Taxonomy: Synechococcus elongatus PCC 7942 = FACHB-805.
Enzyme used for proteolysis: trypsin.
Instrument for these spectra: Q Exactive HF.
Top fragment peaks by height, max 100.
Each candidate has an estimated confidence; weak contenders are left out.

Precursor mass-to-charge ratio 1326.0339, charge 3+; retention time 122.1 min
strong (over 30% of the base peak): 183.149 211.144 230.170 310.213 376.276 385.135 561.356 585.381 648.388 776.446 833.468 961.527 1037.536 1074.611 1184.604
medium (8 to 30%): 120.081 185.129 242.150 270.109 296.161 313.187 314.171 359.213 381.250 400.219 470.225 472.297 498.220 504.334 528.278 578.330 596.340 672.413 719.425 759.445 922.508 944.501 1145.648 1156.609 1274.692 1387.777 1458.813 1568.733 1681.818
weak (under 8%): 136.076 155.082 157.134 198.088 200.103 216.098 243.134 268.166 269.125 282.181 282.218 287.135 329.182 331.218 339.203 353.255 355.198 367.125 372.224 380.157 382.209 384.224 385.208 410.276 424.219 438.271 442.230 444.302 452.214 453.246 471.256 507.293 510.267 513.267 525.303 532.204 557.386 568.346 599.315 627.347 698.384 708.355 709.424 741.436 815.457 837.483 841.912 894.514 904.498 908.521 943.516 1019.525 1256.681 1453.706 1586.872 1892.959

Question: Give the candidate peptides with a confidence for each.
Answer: [TMT6plex]-ELLSSYDFPGDDIPIVAGSALQALEAIQGGASGQK[TMT6plex] (very strong, 99%)

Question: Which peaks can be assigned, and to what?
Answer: 833.468 = y7 | 1037.536 = b7 | 385.135 = internal-PGDD | 1184.604 = b8 | 376.276 = y1 | 211.144 = internal-IP | 961.527 = y8 | 648.388 = y4 | 183.149 = internal-IP-CO | 230.170 = tag ion | 561.356 = y3 | 310.213 = internal-PIV | 776.446 = y6 | 585.381 = b3 | 1074.611 = y9 | 1145.648 = y10 | 1568.733 = b12 | 1681.818 = b13 | 944.501 = y8-NH3 | 472.297 = b2 | 359.213 = b1 | 672.413 = b4 | 313.187 = internal-ALQ | 381.250 = internal-PIVA | 1274.692 = y11 | 759.445 = b5 | 719.425 = y5 | 498.220 = internal-PGDDI | 504.334 = y2 | 1387.777 = y12 | 922.508 = b6 | 242.150 = internal-LQ | 270.109 = internal-PGD | 400.219 = internal-SALQ | 314.171 = internal-ALE | 120.081 = imm. F | 1156.609 = a8 | 1458.813 = y13 | 185.129 = internal-AL | 296.161 = internal-ALE-H2O | 198.088 = internal-AGS-H2O | 943.516 = y8-H2O | 438.271 = internal-PIVAG | 741.436 = b5-H2O | 904.498 = b6-H2O | 200.103 = internal-QA | 157.134 = internal-AL-CO | 287.135 = internal-AGSA | 1453.706 = b11 | 385.208 = internal-ALEA | 243.134 = internal-LE | 216.098 = internal-AGS | 525.303 = internal-PIVAGS | 384.224 = internal-ALQA | 329.182 = internal-GSAL | 155.082 = internal-PG | 331.218 = a1 | 894.514 = a6 | 444.302 = a2 | 1586.872 = y14 | 442.230 = internal-QALE | 557.386 = a3 | 136.076 = imm. Y | 1256.681 = y11-H2O | 1019.525 = b7-H2O | 815.457 = y7-H2O

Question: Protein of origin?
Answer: Elongation factor Tu (tuf, P33171), residues 156 to 190.